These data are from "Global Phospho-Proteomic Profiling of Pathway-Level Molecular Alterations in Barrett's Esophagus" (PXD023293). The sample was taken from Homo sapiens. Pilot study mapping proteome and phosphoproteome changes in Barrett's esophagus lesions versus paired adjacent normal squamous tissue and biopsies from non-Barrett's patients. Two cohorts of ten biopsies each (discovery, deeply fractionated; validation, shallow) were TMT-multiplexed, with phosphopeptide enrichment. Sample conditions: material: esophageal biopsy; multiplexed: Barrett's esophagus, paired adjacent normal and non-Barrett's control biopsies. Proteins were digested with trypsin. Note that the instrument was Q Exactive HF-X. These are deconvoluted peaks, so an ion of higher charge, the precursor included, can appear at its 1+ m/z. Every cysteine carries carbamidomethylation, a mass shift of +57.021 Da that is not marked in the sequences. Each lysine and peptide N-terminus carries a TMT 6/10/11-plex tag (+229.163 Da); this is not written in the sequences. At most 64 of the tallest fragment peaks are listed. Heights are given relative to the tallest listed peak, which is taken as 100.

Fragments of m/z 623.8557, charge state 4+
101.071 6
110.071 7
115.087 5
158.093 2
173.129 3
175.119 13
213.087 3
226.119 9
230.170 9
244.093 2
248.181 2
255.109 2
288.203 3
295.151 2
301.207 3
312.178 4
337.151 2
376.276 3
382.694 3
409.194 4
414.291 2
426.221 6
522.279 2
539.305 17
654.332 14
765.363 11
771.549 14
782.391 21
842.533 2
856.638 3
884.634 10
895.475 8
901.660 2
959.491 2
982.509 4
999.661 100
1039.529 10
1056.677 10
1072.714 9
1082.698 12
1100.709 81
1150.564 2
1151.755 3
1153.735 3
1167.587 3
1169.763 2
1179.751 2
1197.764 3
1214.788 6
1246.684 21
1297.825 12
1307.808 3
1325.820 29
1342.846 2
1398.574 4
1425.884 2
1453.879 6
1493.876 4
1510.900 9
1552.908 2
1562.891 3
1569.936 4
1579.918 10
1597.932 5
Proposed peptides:
1. ALKIDTPQQGSIQDINHR: confident
Mods: only the fixed ones | Elemental formula: C102[13C]8H184N30[15N]2O33 | Precursor mass error: +1.0 ppm | Backbone bonds with an ion: 17 of 17 | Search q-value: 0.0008 | Protein match: Interleukin-36 alpha (IL36A, Q9UHA7)
Identified fragments:
101.071 → imm. Q
110.071 → imm. H
158.093 → y(1)-NH3
175.119 → y(1)
226.119 → internal-PQ
230.170 → tag ion
244.093 → internal-QD
295.151 → y(2)-NH3
301.207 → b(1)
312.178 → y(2)
382.694 → y(6)-H2O^2
409.194 → y(3)-NH3
414.291 → b(2)
426.221 → y(3)
522.279 → y(4)-NH3
539.305 → y(4)
654.332 → y(5)
765.363 → y(6)-NH3
771.549 → b(3)
782.391 → y(6)
856.638 → a(4)
884.634 → b(4)
895.475 → y(7)
982.509 → y(8)
999.661 → b(5)
1039.529 → y(9)
1072.714 → a(6)
1082.698 → b(6)-H2O
1100.709 → b(6)
1150.564 → y(10)-NH3
1167.587 → y(10)
1169.763 → a(7)
1179.751 → b(7)-H2O
1197.764 → b(7)
1297.825 → a(8)
1307.808 → b(8)-H2O
1325.820 → b(8)
1425.884 → a(9)
1453.879 → b(9)
1493.876 → b(10)-NH3
1510.900 → b(10)
1569.936 → a(11)
1579.918 → b(11)-H2O
1597.932 → b(11)